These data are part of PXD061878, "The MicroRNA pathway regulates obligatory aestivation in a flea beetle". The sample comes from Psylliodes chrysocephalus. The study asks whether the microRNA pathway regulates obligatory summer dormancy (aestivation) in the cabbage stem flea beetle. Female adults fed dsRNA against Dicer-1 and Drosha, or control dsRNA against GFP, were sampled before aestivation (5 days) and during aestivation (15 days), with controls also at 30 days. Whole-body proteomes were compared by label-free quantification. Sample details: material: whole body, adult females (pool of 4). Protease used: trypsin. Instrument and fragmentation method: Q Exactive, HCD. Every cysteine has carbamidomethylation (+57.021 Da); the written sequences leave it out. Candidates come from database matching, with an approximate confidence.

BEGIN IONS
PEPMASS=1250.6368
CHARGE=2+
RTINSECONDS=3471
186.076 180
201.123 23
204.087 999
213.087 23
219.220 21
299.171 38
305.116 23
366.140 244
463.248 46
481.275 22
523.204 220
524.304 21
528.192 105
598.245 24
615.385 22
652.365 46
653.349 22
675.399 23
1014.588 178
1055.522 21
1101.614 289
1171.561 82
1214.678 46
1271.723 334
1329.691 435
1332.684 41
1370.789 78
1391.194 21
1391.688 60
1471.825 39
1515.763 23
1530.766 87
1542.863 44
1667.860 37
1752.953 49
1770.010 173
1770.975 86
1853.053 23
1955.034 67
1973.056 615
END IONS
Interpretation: IN(+730.26)ATVGISPEILVASGTK
Certainty: highly likely, 90%
Mods: an N-glycan of composition HexNAc2Hex2 on N2
Formula: C106H182N22O46
Bond coverage: 9 of 17
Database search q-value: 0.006
Source protein: PSI domain-containing protein (PSYICH_LOCUS14529, A0A9P0DAL8)
Order not shown by the fragments: I1-N2, P9-I11, L12-V13, A14-K18
Matched peaks: y5 (463.248); y7 (675.399); y10 (1014.588); y11 (1101.614); y12 (1214.678); y13 (1271.723); y14 (1370.789); y15 (1471.825); y16 (1542.863); b3 (299.171); b5-18 (481.275); b7-17 (652.365); oxonium HexNAc-H2O (186.076); oxonium HexNAc (204.087); oxonium HexHexNAc (366.140); oxonium Hex2HexNAc (528.192); Y0 (1770.010); Y1 (1973.056); internal-TV (201.123)